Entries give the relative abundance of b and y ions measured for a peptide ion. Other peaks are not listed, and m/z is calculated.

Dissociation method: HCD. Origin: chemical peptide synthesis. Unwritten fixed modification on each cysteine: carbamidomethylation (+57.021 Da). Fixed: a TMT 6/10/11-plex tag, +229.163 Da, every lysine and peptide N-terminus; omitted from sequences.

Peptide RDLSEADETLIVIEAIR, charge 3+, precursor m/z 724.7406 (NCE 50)
```text
175.119  100 (y1)
193.639  11 (b1++)
251.153  48 (b2++)
288.203  11 (y2)
307.695  5 (b3++)
351.211  10 (b4++)
359.240  44 (y3)
386.271  18 (b1)
415.732  34 (b5++)
451.251  15 (b6++)
488.283  20 (y4)
501.298  16 (b2)
508.764  82 (b7++)
573.285  15 (b8++)
601.367  25 (y5)
614.382  5 (b3)
623.809  6 (b9++)
680.351  1 (b10++)
700.435  31 (y6)
786.428  8 (b12++)
830.457  17 (b5)
901.494  7 (b6)
926.603  5 (y8)
1016.521  42 (b7)
1027.651  2 (y9)
1145.564  9 (b8)
1246.611  3 (b9)
1359.695  2 (b10)
```

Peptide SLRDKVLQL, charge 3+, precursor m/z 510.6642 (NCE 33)
```text
132.102  32 (y1)
260.160  42 (y2)
293.697  13 (b3++)
317.202  13 (b1)
351.211  100 (b4++)
373.245  23 (y3)
415.289  32 (y5++)
430.286  55 (b2)
472.313  16 (y4)
529.840  19 (b5++)
607.395  16 (y8++)
635.916  52 (b7++)
699.945  39 (b8++)
701.414  29 (b4)
829.571  42 (y5)
```

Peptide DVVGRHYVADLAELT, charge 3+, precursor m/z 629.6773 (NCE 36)
```text
120.066  9 (y1)
233.150  8 (y2)
345.197  5 (b1)
378.732  1 (b5++)
444.266  2 (b2)
447.261  2 (b6++)
528.793  5 (b7++)
543.334  1 (b3)
578.327  7 (b8++)
613.846  6 (b9++)
671.359  100 (b10++)
727.901  40 (b11++)
756.457  1 (b5)
763.420  44 (b12++)
827.941  42 (b13++)
```

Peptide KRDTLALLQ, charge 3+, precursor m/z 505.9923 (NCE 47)
```text
147.076  100 (y1)
260.160  12 (y2)
294.218  5 (b1++)
372.268  12 (b2++)
373.245  3 (y3)
429.782  48 (b3++)
444.282  3 (y4)
480.306  45 (b4++)
536.848  94 (b5++)
572.366  60 (b6++)
587.428  6 (b1)
628.908  5 (b7++)
959.604  9 (b4)
1072.688  11 (b5)
1143.725  6 (b6)
```

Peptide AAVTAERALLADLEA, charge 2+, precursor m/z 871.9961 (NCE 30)
```text
219.098  2 (y2)
301.207  9 (b1)
372.244  9 (b2)
464.774  4 (b7++)
471.313  8 (b3)
556.835  3 (b9++)
572.361  2 (b4)
613.377  8 (b10++)
643.398  1 (b5)
648.896  9 (b11++)
706.409  100 (b12++)
762.951  20 (b13++)
772.440  4 (b6)
827.472  45 (b14++)
971.552  3 (y9)
1100.595  1 (y10)
1112.662  2 (b9)
1171.632  2 (y11)
1225.747  2 (b10)
1272.679  6 (y12)
1296.784  1 (b11)
1371.748  3 (y13)
1411.811  2 (b12)
1442.785  5 (y14)
```

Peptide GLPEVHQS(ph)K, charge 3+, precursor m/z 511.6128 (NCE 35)
```text
287.192  9 (b1)
336.170  2 (y3++)
376.276  41 (y1)
400.276  45 (b2)
404.699  33 (y4++)
431.753  23 (b6++)
454.234  16 (y5++)
495.782  12 (b7++)
497.328  2 (b3)
543.274  11 (y2)
567.281  3 (y7++)
626.371  100 (b4)
725.440  68 (b5)
808.392  2 (y4)
862.498  6 (b6)
```

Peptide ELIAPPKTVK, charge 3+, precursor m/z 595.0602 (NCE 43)
```text
359.213  100 (b1)
376.276  34 (y1)
467.328  4 (y4++)
472.297  95 (b2)
475.344  15 (y2)
515.855  25 (y5++)
564.381  72 (y6++)
576.392  25 (y3)
585.381  76 (b3)
599.900  18 (y7++)
604.394  4 (b7++)
654.918  3 (b8++)
656.418  56 (b4)
712.984  2 (y9++)
753.471  3 (b5)
933.650  5 (y4)
1030.703  14 (y5)
1127.755  16 (y6)
1198.792  2 (y7)
```